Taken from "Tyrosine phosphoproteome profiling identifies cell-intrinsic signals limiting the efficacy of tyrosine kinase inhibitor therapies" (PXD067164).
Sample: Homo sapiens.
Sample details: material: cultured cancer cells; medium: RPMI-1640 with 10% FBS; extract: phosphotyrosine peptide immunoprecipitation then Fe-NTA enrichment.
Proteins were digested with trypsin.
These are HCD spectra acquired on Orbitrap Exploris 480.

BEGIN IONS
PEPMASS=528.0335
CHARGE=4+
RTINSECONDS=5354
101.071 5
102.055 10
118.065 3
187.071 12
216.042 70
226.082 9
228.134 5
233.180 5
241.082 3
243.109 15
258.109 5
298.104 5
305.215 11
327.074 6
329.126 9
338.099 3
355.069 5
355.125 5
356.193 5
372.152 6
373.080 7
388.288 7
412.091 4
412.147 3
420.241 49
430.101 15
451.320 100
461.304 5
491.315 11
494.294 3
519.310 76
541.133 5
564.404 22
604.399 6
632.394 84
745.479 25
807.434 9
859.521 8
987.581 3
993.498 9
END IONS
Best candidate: (tmtpro)-DVIINQEGEY(ph)IK(tmtpro)
Estimated probability: 0.99
Elemental formula: C79[13C]14H152N17[15N]4O31P
Error: -0.1 ppm
Share of listed intensity explained: 89%
Bonds covered: 10 of 11
Taxon: Homo sapiens
Measured neutral mass: 2108.105 Da
Residues whose order the peaks leave open: G8-E9
Identified fragments: immonium Q 101.071 | immonium E 102.055 | int EG 187.071 | immonium Y(ph) 216.042 | int IN 228.134 | int NQ 243.109 | int QE 258.109 | tag ion 305.215 | int EY(ph)-18 355.069 | int INQ 356.193 | int NQE 372.152 | int EY(ph) 373.080 | int GEY(ph)-18 412.091 | b1 420.241 | int GEY(ph) 430.101 | y1 451.320 | a2 491.315 | b2 519.310 | y2 564.404 | a3 604.399 | b3 632.394 | b4 745.479 | y3 807.434 | b5 859.521 | b6 987.581 | y5 993.498